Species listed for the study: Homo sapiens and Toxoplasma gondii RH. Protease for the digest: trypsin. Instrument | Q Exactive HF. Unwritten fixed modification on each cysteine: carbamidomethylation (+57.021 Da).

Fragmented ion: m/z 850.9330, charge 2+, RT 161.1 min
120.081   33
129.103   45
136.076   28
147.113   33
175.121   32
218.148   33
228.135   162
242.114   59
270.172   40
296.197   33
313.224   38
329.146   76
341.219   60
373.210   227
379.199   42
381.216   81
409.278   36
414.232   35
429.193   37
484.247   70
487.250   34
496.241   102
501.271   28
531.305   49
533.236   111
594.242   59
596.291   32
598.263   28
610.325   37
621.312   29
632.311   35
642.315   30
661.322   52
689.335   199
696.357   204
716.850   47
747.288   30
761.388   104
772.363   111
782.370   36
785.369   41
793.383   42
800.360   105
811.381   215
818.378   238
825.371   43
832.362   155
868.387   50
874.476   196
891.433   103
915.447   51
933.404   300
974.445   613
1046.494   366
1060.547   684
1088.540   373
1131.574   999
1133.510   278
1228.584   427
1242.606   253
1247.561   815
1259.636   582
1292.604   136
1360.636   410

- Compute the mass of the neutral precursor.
  Using (m/z − 1.00728) × 2, the mass is 1699.851 Da.

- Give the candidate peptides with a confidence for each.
  GVALLNSLDEGMQPEK (prob. 0.99)

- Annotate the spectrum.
  147.113 y1, 373.210 y3, 501.271 y4, 632.311 y5, 689.335 y6, 818.378 y7, 933.404 y8, 1046.494 y9, 1133.510 y10, 1247.561 y11, 1360.636 y12, 228.135 b3, 341.219 b4, 484.247 y4-NH3, 800.360 y7-H2O, 129.103 a2, 313.224 a4
Apparently also in the isolation window: TTGFGM(+15.99)IYDSLDYAK [z=2] - 381.216 y3, 496.241 y4, 696.357 y6, 974.445 y8